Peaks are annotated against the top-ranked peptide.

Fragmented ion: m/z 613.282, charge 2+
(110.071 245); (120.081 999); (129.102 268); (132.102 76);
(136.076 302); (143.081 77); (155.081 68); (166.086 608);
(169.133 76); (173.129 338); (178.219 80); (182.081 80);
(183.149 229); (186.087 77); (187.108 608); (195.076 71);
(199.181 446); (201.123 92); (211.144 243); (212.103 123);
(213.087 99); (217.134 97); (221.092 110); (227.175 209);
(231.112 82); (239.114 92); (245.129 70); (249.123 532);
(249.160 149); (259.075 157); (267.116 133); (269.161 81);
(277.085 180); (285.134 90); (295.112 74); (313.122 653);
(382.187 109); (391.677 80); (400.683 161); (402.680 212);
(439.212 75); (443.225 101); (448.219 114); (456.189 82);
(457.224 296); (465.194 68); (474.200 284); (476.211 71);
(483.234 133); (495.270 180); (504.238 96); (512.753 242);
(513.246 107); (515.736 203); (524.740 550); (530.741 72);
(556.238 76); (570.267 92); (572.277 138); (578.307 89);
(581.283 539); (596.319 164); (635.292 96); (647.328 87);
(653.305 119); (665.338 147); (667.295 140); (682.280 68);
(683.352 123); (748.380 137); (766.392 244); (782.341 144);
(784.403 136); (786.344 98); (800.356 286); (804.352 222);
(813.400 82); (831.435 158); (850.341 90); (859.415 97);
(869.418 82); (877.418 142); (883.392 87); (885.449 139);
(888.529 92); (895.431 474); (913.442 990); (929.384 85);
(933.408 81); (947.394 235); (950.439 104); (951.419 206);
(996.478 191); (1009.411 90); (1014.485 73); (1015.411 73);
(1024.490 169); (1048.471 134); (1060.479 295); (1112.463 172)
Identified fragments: 166.086 (y1 +F), 313.122 (y2 +M(+15.99)), 1015.411 (y8), 1112.463 (y9 +P), 211.144 (b2 +LP), 495.270 (b4 +FH), 596.319 (b5 +T), 683.352 (b6 +S), 784.403 (b7 +T), 913.442 (b8 +E), 457.224 (b8++), 1060.479 (b9 +M(+15.99)), 530.741 (b9++), 249.123 (y2-CH4SO), 295.112 (y2-H2O), 667.295 (y6-CH4SO), 804.352 (y7-CH4SO), 850.341 (y7-H2O), 951.419 (y8-CH4SO), 1048.471 (y9-CH4SO), 578.307 (b5-H2O), 665.338 (b6-H2O), 766.392 (b7-H2O), 895.431 (b8-H2O), 448.219 (b8-H2O++), 996.478 (b9-CH4SO), 183.149 (a2), 885.449 (a8), 581.283 (p-CH4SO++), 382.187 (int PFH), 483.234 (int PFHT), 570.267 (int PFHTS), 110.071 (imm(H)), 120.081 (imm(F))
Top hit: LPFHTSTEM(+15.99)F
Estimated probability: 99%
Modified residues: oxidation on M9; Chemical formula: C56H80N12O17S; Calculated monoisotopic mass: 1224.5485 Da; Matched intensity: 49%; Bond coverage: 8 of 9; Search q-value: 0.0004; From protein: Short-chain dehydrogenase/reductase 3 (DHRS3, O75911); Position in protein: 218-227; Organism: Homo sapiens; Observed mass: 1224.549 Da; Order not shown by the fragments: F3-H4

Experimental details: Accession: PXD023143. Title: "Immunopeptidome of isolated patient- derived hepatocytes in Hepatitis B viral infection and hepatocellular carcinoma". This one is from Homo sapiens. HLA-I immunoprecipitation from isolated hepatocytes; peptides eluted with 0.15% TFA, 10 kDa filtered, C18/HLB desalted; nanoLC (50 cm C18, 2 h gradient) on Orbitrap Fusion Lumos, positive mode, DDA with HCD fragmentation. Conditions of this sample: extract: HLA-I bound peptides (immunoprecipitation). Measurement was carried out with no protease digestion. Spectra were recorded on Orbitrap Fusion Lumos using HCD fragmentation.